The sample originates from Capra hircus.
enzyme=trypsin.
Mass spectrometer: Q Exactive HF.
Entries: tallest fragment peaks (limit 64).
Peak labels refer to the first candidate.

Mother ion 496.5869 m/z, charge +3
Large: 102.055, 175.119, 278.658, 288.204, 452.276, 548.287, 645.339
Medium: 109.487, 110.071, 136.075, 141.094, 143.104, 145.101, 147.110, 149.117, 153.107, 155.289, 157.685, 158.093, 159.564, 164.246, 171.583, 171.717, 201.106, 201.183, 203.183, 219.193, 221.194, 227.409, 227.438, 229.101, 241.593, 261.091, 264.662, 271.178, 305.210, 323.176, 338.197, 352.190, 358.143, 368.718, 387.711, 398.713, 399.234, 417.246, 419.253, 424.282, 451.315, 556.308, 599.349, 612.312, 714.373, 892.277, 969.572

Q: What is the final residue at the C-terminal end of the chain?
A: R = arginine.

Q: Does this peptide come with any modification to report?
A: Yes, an iTRAQ 8-plex tag on the N-terminus.

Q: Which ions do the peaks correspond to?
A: 102.055 (immonium E) | 158.093 (y1-NH3+) | 175.119 (y1+) | 271.178 (y2-NH3+) | 288.204 (y2+) | 323.176 (y5++) | 358.143 (int EPM) | 399.234 (y3-H2O+) | 417.246 (y3+) | 424.282 (a1+) | 452.276 (b1+) | 548.287 (y4+) | 599.349 (b2+) | 645.339 (y5+) | 714.373 (b3+)

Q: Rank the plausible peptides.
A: (itraq8)-FFDEPMELR (99%)

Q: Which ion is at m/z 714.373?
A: The m/z 714.373 peak is b3+, meaning the first 3 residues (FFD), charge 1+.